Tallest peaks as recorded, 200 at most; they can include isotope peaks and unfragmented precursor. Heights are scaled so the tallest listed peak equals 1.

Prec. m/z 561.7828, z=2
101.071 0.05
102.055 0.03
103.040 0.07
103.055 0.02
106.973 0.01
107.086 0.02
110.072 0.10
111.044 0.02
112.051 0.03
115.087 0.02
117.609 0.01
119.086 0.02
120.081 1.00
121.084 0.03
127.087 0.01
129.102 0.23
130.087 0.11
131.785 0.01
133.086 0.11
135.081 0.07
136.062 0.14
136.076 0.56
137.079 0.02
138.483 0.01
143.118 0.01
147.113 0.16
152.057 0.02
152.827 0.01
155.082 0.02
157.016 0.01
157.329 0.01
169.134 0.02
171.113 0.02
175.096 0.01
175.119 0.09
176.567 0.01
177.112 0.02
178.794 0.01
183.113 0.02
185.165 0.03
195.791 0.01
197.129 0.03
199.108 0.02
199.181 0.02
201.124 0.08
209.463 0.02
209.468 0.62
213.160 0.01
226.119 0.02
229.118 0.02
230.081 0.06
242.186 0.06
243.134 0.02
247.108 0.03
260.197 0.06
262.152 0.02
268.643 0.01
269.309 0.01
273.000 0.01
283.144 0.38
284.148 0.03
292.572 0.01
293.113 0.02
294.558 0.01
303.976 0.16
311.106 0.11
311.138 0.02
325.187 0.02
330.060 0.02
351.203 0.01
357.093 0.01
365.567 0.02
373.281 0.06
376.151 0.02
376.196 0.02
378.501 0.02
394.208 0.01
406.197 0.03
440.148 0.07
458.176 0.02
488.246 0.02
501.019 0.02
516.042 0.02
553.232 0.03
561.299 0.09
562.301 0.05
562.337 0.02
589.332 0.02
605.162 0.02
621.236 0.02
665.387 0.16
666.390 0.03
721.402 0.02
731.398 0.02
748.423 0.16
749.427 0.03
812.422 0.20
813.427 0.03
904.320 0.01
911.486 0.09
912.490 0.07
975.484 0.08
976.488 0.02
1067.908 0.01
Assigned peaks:
- 147.113: y1
- 260.197: y2
- 373.281: y3
- 665.387: y5
- 812.422: y6
- 975.484: y7
- 488.246: y7++
- 311.138: b2
- 458.176: b3
- 621.236: b4
- 129.102: y1-H2O
- 130.087: y1-NH3
- 242.186: y2-H2O
- 748.423: y6-CH4SO
- 911.486: y7-CH4SO
- 283.144: a2
- 243.134: internal EI
- 293.113: internal YE
- 311.106: internal YM[+15.9949]
- 406.197: internal YEI
- 440.148: internal M[+15.9949]YE
- 553.232: internal M[+15.9949]YEI
- 102.055: imm(E)
- 120.081: imm(F)
- 136.076: imm(Y)
- 121.084: imm(F) 13C
- 137.079: imm(Y) 13C
- 284.148: a2 13C
- 666.390: y5 13C
- 749.427: y6-CH4SO 13C
- 813.427: y6 13C
- 912.490: y7-CH4SO 13C
- 976.488: y7 13C
Best candidate: FYM[+15.9949]YEILK [highly likely, 95%]
Molecular formula: C55H79N9O14S
Calculated mass: 1121.5467 Da
Precursor mass error: +3.9 ppm
Intensity explained: 59%
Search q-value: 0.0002

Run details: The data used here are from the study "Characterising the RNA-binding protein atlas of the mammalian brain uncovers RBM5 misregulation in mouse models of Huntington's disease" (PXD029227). Source species: Mus musculus. Sample conditions: material: brain hemisphere dissociated cells; genotype: wild type (R6/2 littermate); treatment: not cross-linked; extract: oligo(dT) pull-down of RNA-bound peptides; method: Q Exactive HF, C18 nanoLC, DDA. enzyme=trypsin. Fragment ions were generated by HCD.